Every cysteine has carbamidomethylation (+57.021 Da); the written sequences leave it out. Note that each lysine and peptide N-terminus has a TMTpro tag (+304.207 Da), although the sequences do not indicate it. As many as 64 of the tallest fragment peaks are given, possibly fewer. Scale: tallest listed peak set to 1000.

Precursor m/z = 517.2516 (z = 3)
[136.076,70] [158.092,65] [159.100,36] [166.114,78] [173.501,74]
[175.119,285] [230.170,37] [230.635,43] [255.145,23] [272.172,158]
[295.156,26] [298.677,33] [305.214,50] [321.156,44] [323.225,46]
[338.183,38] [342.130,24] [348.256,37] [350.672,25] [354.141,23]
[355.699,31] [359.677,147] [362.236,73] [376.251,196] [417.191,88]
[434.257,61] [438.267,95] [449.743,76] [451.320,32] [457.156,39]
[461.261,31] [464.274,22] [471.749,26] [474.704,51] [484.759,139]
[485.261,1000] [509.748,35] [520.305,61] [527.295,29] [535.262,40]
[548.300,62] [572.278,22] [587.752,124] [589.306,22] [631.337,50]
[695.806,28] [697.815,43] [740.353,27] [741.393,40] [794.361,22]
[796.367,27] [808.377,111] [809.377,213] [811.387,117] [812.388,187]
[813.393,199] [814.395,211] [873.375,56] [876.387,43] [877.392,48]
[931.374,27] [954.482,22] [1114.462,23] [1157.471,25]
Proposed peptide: APEDDEEERR, secure
Mods: only the fixed ones; Calculated monoisotopic mass: 1548.7341 Da; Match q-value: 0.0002; Order not shown by the fragments: P2-E3
Identified fragments: 158.092 -> y(1)-NH3; 166.114 -> y(2) 2+; 175.119 -> y(1); 230.635 -> y(3) 2+; 295.156 -> y(4) 2+; 305.214 -> tag ion; 342.130 -> int. PED; 348.256 -> a(1); 350.672 -> y(5)-H2O 2+; 359.677 -> y(5) 2+; 376.251 -> b(1); 417.191 -> y(6) 2+; 457.156 -> int. PEDD; 474.704 -> y(7) 2+; 572.278 -> y(4)-NH3; 587.752 -> y(9) 2+; 589.306 -> y(4); 814.395 -> b(5)-H2O; 931.374 -> y(7)-NH3; 1157.471 -> y(9)-NH3

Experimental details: Source species: Rattus norvegicus. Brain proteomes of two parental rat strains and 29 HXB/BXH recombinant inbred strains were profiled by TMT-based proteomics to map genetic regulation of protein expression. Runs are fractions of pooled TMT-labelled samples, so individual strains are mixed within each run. The sample: material: whole brain. Digested with trypsin. Instrument: Orbitrap Fusion; fragmentation: HCD.